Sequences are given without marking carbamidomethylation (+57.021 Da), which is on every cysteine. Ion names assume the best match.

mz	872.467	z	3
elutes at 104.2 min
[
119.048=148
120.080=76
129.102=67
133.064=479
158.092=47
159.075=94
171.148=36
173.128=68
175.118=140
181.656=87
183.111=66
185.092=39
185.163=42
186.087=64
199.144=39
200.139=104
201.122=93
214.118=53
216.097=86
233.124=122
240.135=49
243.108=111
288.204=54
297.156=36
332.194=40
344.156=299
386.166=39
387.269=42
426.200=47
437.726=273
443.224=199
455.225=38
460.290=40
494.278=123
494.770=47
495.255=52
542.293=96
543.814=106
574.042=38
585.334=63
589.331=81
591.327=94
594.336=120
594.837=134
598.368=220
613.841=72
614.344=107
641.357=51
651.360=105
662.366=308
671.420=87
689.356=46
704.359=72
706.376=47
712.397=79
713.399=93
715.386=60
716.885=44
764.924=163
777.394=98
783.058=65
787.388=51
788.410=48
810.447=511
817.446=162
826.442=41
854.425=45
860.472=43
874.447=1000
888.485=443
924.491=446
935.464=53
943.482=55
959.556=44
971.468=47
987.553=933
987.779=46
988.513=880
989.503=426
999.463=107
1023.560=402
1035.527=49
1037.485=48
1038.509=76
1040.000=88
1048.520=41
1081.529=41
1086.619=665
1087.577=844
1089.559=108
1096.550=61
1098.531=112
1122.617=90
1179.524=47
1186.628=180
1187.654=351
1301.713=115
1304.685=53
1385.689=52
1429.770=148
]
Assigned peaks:
| m/z | ion |
|---|---|
| 175.118 | y1 |
| 288.204 | y2 |
| 387.269 | y3 |
| 591.327 | y5 |
| 662.366 | y6 |
| 777.394 | y7 |
| 874.447 | y8 |
| 437.726 | y8++ |
| 1186.628 | y11 |
| 200.139 | b2 |
| 460.290 | b4 |
| 589.331 | b5 |
| 704.359 | b6 |
| 817.446 | b7 |
| 888.485 | b8 |
| 987.553 | b9 |
| 494.278 | b9++ |
| 1086.619 | b10 |
| 543.814 | b10++ |
| 1187.654 | b11 |
| 594.336 | b11++ |
| 1301.713 | b13 |
| 651.360 | b13++ |
| 1429.770 | b14 |
| 715.386 | b14++ |
| 764.924 | b15++ |
| 158.092 | y1-NH3 |
| 598.368 | y6-CH4SO |
| 713.399 | y7-CH4SO |
| 810.447 | y8-CH4SO |
| 924.491 | y9-CH4SO |
| 971.468 | y9-NH3 |
| 1023.560 | y10-CH4SO |
| 183.111 | b2-NH3 |
| 585.334 | b11-H2O++ |
| 613.841 | b12-H2O++ |
| 614.344 | b12-NH3++ |
| 706.376 | b14-H2O++ |
| 959.556 | a9 |
| 159.075 | internal TG |
| 171.148 | internal VV-CO |
| 173.128 | internal VT-CO |
| 186.087 | internal GQ |
| 199.144 | internal VV |
| 201.122 | internal VT |
| 214.118 | internal VN |
| 216.097 | internal TGG |
| 243.108 | internal GGQ |
| 332.194 | internal AFL |
| 344.156 | internal TGGQ |
| 426.200 | internal VNPD |
| 120.080 | immonium F |
| 594.837 | b11++ 13C |
Putative peptide: KAFLEDLAVVTGGQVVNPDAGM[Oxidation]VLR (prob. 99%)
Theoretical neutral mass: 2614.3789 Da; Bonds covered: 19 of 24; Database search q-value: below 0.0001; Observed mass: 2614.379 Da; Order not shown by the fragments: K1-A2, F3-L4, V16-N17, G21-M22

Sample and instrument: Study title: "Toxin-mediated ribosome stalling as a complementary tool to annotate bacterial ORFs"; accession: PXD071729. Species: Mycobacterium tuberculosis H37Rv. Proteolytic enzyme: trypsin. The data come from Orbitrap Eclipse.